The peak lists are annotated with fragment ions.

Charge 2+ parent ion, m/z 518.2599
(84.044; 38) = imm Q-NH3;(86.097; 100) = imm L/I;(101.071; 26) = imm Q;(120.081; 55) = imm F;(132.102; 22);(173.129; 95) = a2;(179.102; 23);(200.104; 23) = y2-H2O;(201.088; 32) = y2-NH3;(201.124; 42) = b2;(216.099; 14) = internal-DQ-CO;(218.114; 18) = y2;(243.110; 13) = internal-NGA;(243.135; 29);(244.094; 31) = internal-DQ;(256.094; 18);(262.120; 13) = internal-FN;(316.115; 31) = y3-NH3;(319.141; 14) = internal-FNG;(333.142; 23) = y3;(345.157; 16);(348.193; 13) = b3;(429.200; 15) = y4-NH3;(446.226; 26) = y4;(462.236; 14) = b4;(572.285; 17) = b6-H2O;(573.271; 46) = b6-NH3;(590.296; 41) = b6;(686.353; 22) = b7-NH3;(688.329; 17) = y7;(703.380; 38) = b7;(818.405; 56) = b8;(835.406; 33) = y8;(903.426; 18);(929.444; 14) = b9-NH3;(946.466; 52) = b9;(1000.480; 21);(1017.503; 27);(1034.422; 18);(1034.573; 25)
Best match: SLFNGALDQA
Est. probability: 0.99
Mods: none
Precursor mass error: +1.9 ppm
Cleavages seen: 7 of 9
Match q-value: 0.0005
From protein: Zinc transporter 7 (SLC30A7, Q8NEW0)
Protein positions: 177-186

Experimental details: The sample is from Homo sapiens. Conditions of this sample: run type: fraction series; strain: SK-N-MC expressing HLA-A*02:01; material: cells; health: Ewing sarcoma; treatment: untreated; extract: HLA class I peptides (bb7.2 immunoprecipitation); fraction: 3. Prep note: protease digestion skipped. Mass spectrometer: Orbitrap Fusion.